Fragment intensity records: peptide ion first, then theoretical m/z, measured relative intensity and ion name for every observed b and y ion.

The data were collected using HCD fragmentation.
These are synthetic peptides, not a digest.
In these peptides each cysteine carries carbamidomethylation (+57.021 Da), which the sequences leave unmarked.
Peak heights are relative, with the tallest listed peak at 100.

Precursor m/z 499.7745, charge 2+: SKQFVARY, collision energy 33
182.081 24% [y1]
216.134 33% [b2]
338.182 4% [y2]
344.193 15% [b3]
409.219 15% [y3]
456.259 7% [y7^2+]
491.261 13% [b4]
508.288 22% [y4]
655.356 67% [y5]
783.415 100% [y6]

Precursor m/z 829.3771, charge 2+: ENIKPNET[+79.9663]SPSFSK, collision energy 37
147.113 16% [y1]
234.145 23% [y2]
244.093 100% [b2]
357.177 12% [b3]
381.213 11% [y3]
468.245 8% [y4]
565.298 48% [y5]
652.330 24% [y6]
1173.482 12% [y10]

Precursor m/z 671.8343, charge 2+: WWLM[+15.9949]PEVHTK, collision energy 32
147.113 14% [y1]
248.160 14% [y2]
373.166 46% [b2]
385.219 31% [y3]
429.213 4% [y7^2+]
484.288 17% [y4]
486.250 15% [b3]
633.285 3% [b4]
710.383 100% [y6]
857.419 29% [y7]
970.503 54% [y8]
1156.582 9% [y9]
1196.556 3% [b9]

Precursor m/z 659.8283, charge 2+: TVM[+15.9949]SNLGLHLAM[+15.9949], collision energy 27
166.053 50% [y1]
201.123 88% [b2]
237.090 25% [y2]
348.159 50% [b3]
487.233 50% [y4]
559.770 100% [y10^2+]
600.317 12% [y5]
657.339 88% [y6]
770.423 38% [y7]
884.466 38% [y8]
971.498 100% [y9]
1118.533 100% [y10]
1153.603 12% [b11]

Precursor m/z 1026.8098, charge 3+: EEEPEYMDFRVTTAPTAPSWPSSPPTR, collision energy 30
175.119 14% [y1]
259.092 21% [b2]
371.198 7% [y7^2+]
388.135 11% [b3]
464.238 7% [y8^2+]
470.272 18% [y4]
556.280 21% [y10^2+]
557.304 7% [y5]
591.799 7% [y11^2+]
644.336 7% [y6]
690.849 14% [y13^2+]
741.389 100% [y7]
927.468 11% [y8]
1014.500 11% [y9]
1028.534 18% [y19^2+]
1086.048 7% [y20^2+]
1111.553 86% [y10]
1151.568 11% [y21^2+]
1182.590 14% [y11]
1233.099 11% [y22^2+]
1283.638 7% [y12]
1346.147 32% [y24^2+]
1380.691 25% [y13]
1410.668 4% [y25^2+]
1698.732 4% [b14]

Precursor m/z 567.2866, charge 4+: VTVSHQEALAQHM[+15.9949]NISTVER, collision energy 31
175.119 14% [y1]
201.123 38% [b2]
304.162 5% [y2]
403.230 5% [y3]
504.278 17% [y4]
551.769 38% [y9^2+]
591.310 51% [y5]
615.798 3% [y10^2+]
627.307 63% [y16^3+]
651.317 26% [y11^2+]
656.318 60% [y17^3+]
689.341 61% [y18^3+]
704.394 13% [y6]
707.859 16% [y12^2+]
723.024 100% [y19^3+]
724.851 4% [b13^2+]
743.378 15% [y13^2+]
781.384 4% [b7]
781.873 13% [b14^2+]
807.899 25% [y14^2+]
818.437 36% [y7]
852.421 5% [b8]
871.928 29% [y15^2+]
940.458 3% [y16^2+]
965.472 27% [y8]
983.974 14% [y17^2+]
1102.531 10% [y9]

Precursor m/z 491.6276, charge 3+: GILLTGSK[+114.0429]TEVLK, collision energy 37
147.113 92% [y1]
171.113 84% [b2]
260.197 61% [y2]
284.197 38% [b3]
359.265 30% [y3]
416.250 10% [y6^2+]
459.766 39% [y7^2+]
488.308 26% [y4]
538.801 47% [y9^2+]
589.356 81% [y5]
595.343 11% [y10^2+]
831.493 27% [y6]
918.525 34% [y7]
975.547 93% [y8]
1076.595 100% [y9]
1189.679 7% [y10]

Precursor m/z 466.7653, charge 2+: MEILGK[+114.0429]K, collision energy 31
147.113 11% [y1]
261.090 100% [b2]
374.174 20% [b3]
389.251 17% [y2]
446.272 66% [y3]
559.356 80% [y4]
672.440 81% [y5]
801.483 28% [y6]